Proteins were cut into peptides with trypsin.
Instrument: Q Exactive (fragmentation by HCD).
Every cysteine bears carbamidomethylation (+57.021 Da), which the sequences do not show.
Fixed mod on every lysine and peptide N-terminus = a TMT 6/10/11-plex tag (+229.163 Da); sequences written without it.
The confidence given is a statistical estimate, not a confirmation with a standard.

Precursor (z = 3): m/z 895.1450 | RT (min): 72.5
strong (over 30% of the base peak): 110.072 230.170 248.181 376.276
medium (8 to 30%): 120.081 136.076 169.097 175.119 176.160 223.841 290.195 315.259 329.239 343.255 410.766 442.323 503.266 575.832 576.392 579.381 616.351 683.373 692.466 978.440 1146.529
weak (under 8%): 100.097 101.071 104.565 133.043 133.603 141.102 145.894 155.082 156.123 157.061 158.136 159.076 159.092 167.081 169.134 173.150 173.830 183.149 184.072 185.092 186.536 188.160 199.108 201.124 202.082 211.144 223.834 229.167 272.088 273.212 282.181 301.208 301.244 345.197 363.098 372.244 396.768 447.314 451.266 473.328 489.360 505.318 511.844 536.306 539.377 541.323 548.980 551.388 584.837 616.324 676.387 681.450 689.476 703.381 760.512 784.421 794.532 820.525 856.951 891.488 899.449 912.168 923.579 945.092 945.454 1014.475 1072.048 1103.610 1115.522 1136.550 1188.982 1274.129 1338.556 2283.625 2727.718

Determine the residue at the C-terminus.
K = lysine.

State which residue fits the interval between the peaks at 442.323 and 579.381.
The residue matching the gap of 137.058 is histidine (H), residue mass 137.059.

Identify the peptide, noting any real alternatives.
VIHLQFNSISSLTDDTFCK 99%

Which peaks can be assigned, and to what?
- imm. Q, 101.071
- imm. H, 110.072
- imm. F, 120.081
- imm. C(cam), 133.043
- tag ion, 230.170
- b3++, 290.195
- a1, 301.244
- b1, 329.239
- y1, 376.276
- b5++, 410.766
- b2, 442.323
- y2, 536.306
- b7++, 541.323
- a3, 551.388
- b8-H2O++, 575.832
- b3, 579.381
- b8++, 584.837
- b10-NH3++, 676.387
- y3, 683.373
- b4, 692.466
- y4, 784.421
- b5, 820.525
- y5, 899.449
- y6, 1014.475
- y7, 1115.522

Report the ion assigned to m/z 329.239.
It is b1 at m/z 329.239: the first residue (V), charge 1+.

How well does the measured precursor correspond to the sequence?
Calculated m/z 895.1437 implies an error of +1.4 ppm.

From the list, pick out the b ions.
b1, b2, b3, b4, b5, b7 and b8.